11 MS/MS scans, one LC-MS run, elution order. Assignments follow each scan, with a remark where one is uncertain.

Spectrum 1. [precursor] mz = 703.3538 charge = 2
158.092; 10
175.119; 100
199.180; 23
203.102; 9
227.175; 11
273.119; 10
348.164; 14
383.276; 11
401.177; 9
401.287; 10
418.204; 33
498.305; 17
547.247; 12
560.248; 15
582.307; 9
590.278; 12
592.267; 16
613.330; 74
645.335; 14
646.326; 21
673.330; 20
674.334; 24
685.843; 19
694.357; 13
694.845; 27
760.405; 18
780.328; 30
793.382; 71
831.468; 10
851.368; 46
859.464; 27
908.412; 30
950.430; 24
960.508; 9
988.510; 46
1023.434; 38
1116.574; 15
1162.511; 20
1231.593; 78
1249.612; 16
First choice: LLRDDFVEQDR
Probability correct: 0.99
Lower-ranked matches: none
Elemental formula: C60H96N18O21; Bond coverage: 9 of 10; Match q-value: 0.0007
Matched peaks: y1-NH3 = 158.092, y1 = 175.119, a2 = 199.180, b2 = 227.175, y2-NH3 = 273.119, b3 = 383.276, y3-NH3 = 401.177, y3 = 418.204, b4 = 498.305, y4 = 547.247, y9 2+ = 590.278, b5 = 613.330, prec-H2O 2+ = 694.357, prec-NH3 2+ = 694.845, b6 = 760.405, y6 = 793.382, a7 = 831.468, b7 = 859.464, y7 = 908.412, a8 = 960.508, b8 = 988.510, y8 = 1023.434, b9 = 1116.574, y9-NH3 = 1162.511, b10 = 1231.593

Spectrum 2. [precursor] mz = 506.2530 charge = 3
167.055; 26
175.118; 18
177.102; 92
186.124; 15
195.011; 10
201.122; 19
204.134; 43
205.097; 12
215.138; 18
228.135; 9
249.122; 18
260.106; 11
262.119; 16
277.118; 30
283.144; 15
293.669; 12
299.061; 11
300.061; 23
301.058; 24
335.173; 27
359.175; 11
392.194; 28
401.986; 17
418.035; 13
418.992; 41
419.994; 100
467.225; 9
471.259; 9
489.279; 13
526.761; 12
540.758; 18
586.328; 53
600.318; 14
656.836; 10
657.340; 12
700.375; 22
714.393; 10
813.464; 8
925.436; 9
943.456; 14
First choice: GFFEVTHDITHLT
Probability correct: 0.45
Lower-ranked matches: none
Matched peaks: a2 = 177.102, b2 = 205.097, y2-H2O = 215.138, y4 = 471.259, y11 2+ = 656.836, y11 2+ isotope = 657.340

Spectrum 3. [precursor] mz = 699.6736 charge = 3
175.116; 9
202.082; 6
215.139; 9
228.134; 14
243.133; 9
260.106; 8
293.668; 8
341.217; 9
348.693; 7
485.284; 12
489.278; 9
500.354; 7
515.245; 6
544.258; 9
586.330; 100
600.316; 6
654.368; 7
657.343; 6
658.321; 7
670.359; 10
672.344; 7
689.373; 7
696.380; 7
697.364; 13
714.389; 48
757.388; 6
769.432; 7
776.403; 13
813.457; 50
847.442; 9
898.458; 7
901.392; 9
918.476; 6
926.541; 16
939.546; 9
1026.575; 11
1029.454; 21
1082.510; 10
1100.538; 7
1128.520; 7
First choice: IEEEIAAAAAVGAGGFAFHEH
Probability correct: 0.80
Lower-ranked matches: none
Matched peaks: a2 = 215.139, b2 = 243.133, b9 = 898.458, y8 = 901.392, y10 = 1029.454, y11 = 1128.520

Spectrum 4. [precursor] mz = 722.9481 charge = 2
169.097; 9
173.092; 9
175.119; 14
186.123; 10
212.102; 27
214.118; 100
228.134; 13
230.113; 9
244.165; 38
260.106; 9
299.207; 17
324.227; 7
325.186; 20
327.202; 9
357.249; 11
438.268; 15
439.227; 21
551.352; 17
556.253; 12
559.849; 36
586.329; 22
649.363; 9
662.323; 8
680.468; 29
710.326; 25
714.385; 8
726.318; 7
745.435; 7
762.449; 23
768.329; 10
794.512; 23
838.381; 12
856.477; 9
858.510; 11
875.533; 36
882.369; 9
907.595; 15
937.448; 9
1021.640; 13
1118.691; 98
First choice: GGVLPNINPILLPK
Probability correct: 0.99
Lower-ranked matches: none
Elemental formula: C68H117N17O17; Bond coverage: 8 of 13; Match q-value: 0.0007
Matched peaks: a3 = 186.123, PN internal = 212.102, b3 = 214.118, NI internal = 228.134, y2 = 244.165, a4 = 299.207, PIL internal = 324.227, LPN internal = 325.186, b4 = 327.202, y3 = 357.249, LPNI internal = 438.268, PNIN internal = 439.227, y10 2+ = 559.849, PNINPI internal = 649.363, y6 = 680.468, y7 = 794.512, y8 = 907.595, y9 = 1021.640, y10 = 1118.691

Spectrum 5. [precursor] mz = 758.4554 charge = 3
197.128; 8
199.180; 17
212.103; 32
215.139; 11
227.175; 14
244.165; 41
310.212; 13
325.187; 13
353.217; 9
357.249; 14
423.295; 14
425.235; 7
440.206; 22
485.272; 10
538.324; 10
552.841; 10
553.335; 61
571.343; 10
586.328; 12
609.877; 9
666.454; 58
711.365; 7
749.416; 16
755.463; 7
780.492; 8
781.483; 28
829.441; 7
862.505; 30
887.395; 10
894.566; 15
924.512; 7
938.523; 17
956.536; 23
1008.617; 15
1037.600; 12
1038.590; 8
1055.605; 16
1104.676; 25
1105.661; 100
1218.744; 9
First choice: LLSGVTIASGGVLPNIN[+0.9840]PVLLPK
Probability correct: 0.95
Lower-ranked matches: none
Elemental formula: C105H181N25O30; Bond coverage: 12 of 22; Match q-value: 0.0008
Matched peaks: PV internal = 197.128, a2 = 199.180, PN internal = 212.103, TI internal = 215.139, b2 = 227.175, y2 = 244.165, VLP internal = 310.212, LPN internal = 325.187, b4-H2O = 353.217, y3 = 357.249, PVLL internal = 423.295, y10 2+ = 553.335, b6 = 571.343, y11 2+ = 609.877, y6 = 666.454, b8 = 755.463, y7 = 781.483, y8 = 894.566, b11-H2O = 938.523, b11 = 956.536, y9 = 1008.617, b12-H2O = 1037.600, b12 = 1055.605, y10 = 1105.661, y11 = 1218.744

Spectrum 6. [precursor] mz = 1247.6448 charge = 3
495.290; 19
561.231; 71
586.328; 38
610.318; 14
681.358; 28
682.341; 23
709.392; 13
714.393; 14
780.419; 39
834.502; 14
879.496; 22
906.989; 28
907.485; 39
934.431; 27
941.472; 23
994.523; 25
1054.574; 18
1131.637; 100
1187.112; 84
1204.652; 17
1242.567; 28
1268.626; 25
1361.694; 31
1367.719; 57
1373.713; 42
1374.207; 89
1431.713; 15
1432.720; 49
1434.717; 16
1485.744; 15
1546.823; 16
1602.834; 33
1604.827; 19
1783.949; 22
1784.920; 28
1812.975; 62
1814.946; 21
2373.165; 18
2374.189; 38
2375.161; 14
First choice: VAGGPLGEVVDPLYPGGSFDPLGLADDPEAFAELKVK picked at isotope +1
Probability correct: 0.90
Lower-ranked matches: none
Elemental formula: C172H263N39O54; Bond coverage: 13 of 36; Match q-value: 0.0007
Matched peaks: b6 = 495.290, PGGSFD internal = 561.231, b8 = 681.358, b9 = 780.419, y7 = 834.502, b10 = 879.496, y17 2+ = 906.989, y17 2+ isotope = 907.485, b11 = 994.523, y10 = 1131.637, y23 2+ = 1187.112, b13 = 1204.652, y24 2+ = 1268.626, y12 = 1361.694, b14 = 1367.719, y26 2+ = 1373.713, y26 2+ isotope = 1374.207, y13 = 1432.720, y15 = 1602.834, y17 = 1812.975, y23 = 2373.165

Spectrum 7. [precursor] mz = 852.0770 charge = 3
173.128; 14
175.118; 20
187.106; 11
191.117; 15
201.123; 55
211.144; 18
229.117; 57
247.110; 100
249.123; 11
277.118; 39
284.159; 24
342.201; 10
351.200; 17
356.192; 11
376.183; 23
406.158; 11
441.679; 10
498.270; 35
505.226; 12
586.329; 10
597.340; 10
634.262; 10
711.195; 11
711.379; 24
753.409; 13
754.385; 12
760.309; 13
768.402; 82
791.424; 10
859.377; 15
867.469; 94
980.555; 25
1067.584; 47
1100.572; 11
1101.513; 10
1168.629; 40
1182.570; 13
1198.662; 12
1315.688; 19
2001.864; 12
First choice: DLFEEGSVTNM[+15.9949]FTSIVGNVFGFK
Probability correct: 0.99
Lower-ranked matches: none
Elemental formula: C116H172N26O37S; Bond coverage: 14 of 22; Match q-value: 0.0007
Matched peaks: SV internal = 187.106, a2 = 201.123, b2 = 229.117, FT internal = 249.123, FE internal = 277.118, y3 = 351.200, y6 2+ = 356.192, b3 = 376.183, FEE internal = 406.158, y4 = 498.270, b4 = 505.226, y5 = 597.340, b5 = 634.262, y6 = 711.379, b7-H2O = 760.309, y7 = 768.402, b8-H2O = 859.377, y8 = 867.469, y9 = 980.555, y10 = 1067.584, y11 = 1168.629, y12 = 1315.688

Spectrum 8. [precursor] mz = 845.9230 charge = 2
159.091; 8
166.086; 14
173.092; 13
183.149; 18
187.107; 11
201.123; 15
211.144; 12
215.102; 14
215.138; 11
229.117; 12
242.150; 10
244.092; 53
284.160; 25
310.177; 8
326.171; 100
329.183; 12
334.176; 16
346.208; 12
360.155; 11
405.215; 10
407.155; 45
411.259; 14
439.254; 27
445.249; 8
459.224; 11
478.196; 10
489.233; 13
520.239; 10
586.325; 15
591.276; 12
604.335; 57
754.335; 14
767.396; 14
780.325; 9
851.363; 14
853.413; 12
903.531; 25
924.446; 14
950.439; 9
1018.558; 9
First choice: DQYIAYVAYPLDLF
Probability correct: 0.99
Lower-ranked matches: none
Elemental formula: C83H115N15O23; Bond coverage: 9 of 13; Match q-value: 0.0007
Matched peaks: y1 = 166.086, b2 = 244.092, PLD internal = 326.171, AYV internal = 334.176, QYI internal = 405.215, b3 = 407.155, PLDL internal = 439.254, YPLD internal = 489.233, b4 = 520.239, y5-H2O = 586.325, b5 = 591.276, y5 = 604.335, b6 = 754.335, y6 = 767.396, b7 = 853.413, b8 = 924.446

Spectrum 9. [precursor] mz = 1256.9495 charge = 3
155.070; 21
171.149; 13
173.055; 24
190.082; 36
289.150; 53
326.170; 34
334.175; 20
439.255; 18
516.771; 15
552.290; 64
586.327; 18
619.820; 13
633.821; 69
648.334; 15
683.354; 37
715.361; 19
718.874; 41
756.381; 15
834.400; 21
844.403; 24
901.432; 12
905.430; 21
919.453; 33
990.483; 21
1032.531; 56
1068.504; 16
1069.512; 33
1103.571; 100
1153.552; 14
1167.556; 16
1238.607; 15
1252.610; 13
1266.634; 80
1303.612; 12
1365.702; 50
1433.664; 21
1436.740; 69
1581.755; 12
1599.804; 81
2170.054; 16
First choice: VVGEKDQYIAYVAYPLDLFEEGSVTNMFTSIVGN
Probability correct: 0.90
Lower-ranked matches: none
Elemental formula: C172H258N38O55S; Bond coverage: 10 of 33; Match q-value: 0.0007
Matched peaks: a2 = 171.149, y2-NH3 = 173.055, y2 = 190.082, y3 = 289.150, PLD internal = 326.170, AYV internal = 334.175, PLDL internal = 439.255, b9 2+ = 516.771, b10 2+ = 552.290, PLDLF internal = 586.327, b11 2+ = 633.821, b12 2+ = 683.354, PLDLFE internal = 715.361, b13 2+ = 718.874, b7 = 756.381, b8-H2O = 901.432, b8 = 919.453, b9 = 1032.531, b10 = 1103.571, b11 = 1266.634, b12 = 1365.702, b13 = 1436.740, b28-NH3 2+ = 1581.755, b14 = 1599.804

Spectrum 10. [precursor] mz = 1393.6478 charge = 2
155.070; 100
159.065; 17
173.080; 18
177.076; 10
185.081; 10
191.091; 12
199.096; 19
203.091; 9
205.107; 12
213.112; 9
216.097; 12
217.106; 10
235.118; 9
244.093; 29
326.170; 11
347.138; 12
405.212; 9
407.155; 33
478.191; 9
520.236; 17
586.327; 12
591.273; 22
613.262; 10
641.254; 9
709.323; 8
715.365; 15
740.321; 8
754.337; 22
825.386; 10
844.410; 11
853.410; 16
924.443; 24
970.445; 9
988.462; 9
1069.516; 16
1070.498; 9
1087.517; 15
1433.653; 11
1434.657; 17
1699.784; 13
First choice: DQYIAYVAYPLDLFEEGSVTNMFT
Probability correct: 0.90
Lower-ranked matches: none
Elemental formula: C129H184N26O41S; Bond coverage: 9 of 23; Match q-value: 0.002
Matched peaks: a2 = 216.097, b2 = 244.093, PLD internal = 326.170, TNM internal = 347.138, QYI internal = 405.212, b3 = 407.155, b4 = 520.236, b5 = 591.273, y5 = 613.262, PLDLFE internal = 715.365, b6 = 754.337, b7 = 853.410, b8 = 924.443, b9 = 1087.517, y15 = 1699.784

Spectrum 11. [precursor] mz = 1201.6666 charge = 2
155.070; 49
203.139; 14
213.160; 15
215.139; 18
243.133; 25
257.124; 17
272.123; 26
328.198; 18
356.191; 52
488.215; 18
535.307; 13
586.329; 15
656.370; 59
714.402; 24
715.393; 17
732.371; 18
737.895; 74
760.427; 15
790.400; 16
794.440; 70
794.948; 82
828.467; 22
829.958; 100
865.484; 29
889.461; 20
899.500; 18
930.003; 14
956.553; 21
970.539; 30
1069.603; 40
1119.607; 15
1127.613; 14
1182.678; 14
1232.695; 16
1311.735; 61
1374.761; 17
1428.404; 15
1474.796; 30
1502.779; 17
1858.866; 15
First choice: VGAGAPVYLAAVLEYLAAEVLELA
Probability correct: 0.90
Lower-ranked matches: none
Elemental formula: C113H180N24O33; Bond coverage: 9 of 23; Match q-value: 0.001
Matched peaks: y2 = 203.139, GAGA internal = 257.124, AAE internal = 272.123, a5 = 328.198, b5 = 356.191, b9 = 828.467, b10 = 899.500, b11 = 970.539, b12 = 1069.603, b13 = 1182.678, b14 = 1311.735, b15 = 1474.796

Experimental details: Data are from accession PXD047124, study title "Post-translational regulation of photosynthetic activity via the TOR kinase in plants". The biological material was derived from Nicotiana benthamiana. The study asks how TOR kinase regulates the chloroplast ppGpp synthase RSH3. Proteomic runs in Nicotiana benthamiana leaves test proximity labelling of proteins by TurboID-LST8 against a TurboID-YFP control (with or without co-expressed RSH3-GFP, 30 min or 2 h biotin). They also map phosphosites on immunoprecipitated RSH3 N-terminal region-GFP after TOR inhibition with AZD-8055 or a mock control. Sample details: material: leaf; treatment: AZD-8055 (TOR inhibitor); dose: 10 µM. The proteins had been digested by trypsin. Spectra were recorded on Q Exactive using HCD fragmentation.